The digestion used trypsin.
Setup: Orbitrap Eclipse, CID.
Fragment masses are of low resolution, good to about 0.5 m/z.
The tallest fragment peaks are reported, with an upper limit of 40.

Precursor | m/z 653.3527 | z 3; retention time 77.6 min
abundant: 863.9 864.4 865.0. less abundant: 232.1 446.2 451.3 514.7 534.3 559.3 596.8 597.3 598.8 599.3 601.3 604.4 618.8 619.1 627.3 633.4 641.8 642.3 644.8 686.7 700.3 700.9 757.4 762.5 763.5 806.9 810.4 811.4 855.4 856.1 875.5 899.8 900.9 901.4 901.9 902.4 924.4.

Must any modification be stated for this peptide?
Yes, this peptide carries a TMTpro tag on the N-terminus and carbamidomethylation on C7.

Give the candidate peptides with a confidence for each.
{"(+304.21)-TGAVELC(+57.02)LNHLVDGR": "very strong"}

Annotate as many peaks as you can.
[(232.1, "y(2)"), (446.2, "y(4)"), (534.3, "b(3)"), (559.3, "y(5)"), (599.3, "y(10)++"), (633.4, "b(4)"), (700.9, "b(10)++"), (762.5, "b(5)"), (763.5, "b(5) M+1"), (810.4, "y(7)"), (811.4, "y(7) M+1"), (864.4, "b(13)++"), (875.5, "b(6)")]

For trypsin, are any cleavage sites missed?
There are none.

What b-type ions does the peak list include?
b3, b4, b5, b6, b10 and b13.